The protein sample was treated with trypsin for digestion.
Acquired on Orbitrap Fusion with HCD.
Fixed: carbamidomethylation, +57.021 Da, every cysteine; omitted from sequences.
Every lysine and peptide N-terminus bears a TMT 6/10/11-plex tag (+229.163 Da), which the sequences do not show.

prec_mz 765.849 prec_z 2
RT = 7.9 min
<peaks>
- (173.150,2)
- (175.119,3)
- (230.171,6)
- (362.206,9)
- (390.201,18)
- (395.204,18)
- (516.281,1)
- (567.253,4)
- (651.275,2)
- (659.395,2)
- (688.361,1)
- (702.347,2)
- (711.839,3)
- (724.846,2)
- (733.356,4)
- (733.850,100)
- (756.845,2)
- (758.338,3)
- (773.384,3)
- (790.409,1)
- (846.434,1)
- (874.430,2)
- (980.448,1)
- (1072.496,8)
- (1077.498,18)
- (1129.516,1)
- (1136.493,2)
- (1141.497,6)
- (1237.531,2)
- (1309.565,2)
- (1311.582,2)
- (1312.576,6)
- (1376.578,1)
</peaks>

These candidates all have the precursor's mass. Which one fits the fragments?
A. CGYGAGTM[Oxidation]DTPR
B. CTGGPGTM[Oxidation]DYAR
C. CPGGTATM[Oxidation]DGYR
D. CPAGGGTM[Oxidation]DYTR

CPGGTATM[Oxidation]DGYR, labeled C.

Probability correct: 99%
Assignments:
m/z 175.119: y1
m/z 395.204: y3
m/z 1141.497: y11
m/z 390.201: b1
m/z 702.347: b5
m/z 773.384: b6
m/z 874.430: b7
m/z 1136.493: b9
m/z 980.448: y10-CH4SO
m/z 1077.498: y11-CH4SO
m/z 1072.496: b9-CH4SO
m/z 1129.516: b10-CH4SO
m/z 362.206: a1
m/z 516.281: a3
m/z 846.434: a7
m/z 733.850: prec-CH4SO++
m/z 756.845: prec-H2O++
m/z 230.171: tag ion